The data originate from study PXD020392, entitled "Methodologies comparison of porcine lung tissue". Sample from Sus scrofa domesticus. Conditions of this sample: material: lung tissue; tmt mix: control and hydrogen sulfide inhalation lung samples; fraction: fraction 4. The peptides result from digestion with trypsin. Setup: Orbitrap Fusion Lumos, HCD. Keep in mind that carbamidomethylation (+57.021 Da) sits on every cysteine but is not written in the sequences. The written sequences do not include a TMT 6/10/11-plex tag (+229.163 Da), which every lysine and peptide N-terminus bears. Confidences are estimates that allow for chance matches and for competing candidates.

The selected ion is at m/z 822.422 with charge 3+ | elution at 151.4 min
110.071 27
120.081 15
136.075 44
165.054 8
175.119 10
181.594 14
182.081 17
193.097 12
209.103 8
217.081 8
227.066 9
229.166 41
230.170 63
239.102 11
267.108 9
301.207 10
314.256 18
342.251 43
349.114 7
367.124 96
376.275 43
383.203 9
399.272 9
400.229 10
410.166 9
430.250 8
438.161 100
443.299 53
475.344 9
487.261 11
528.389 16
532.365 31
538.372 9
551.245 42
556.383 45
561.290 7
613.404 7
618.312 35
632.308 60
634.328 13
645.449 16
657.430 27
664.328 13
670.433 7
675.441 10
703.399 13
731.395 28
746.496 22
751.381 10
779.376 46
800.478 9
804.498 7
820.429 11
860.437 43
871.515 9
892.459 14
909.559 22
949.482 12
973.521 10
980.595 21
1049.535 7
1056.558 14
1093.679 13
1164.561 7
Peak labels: 120.081 -> immonium F, 175.119 -> y1+, 230.170 -> cleaved tag, 301.207 -> b1+, 383.203 -> y3-NH3+, 400.229 -> y3+, 430.250 -> b2+, 487.261 -> y4+, 561.290 -> b3+, 618.312 -> b4+, 634.328 -> y5+, 703.399 -> a5+, 731.395 -> b5+, 820.429 -> y7+, 860.437 -> b6+, 973.521 -> b7+, 1049.535 -> y9+, 1056.558 -> b8-H2O+, 1164.561 -> y10+
Top candidate: AEMGIELTVQDTQSVFSPQR
Chance of being right: 0.99
Mods: only the fixed ones
Intensity explained: 23%
Cleavages seen: 14 of 19
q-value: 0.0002
Measured neutral mass: 2464.244 Da
Stretches of unproven order: T8-Q10, T12-Q13, S14-V15, P18-Q19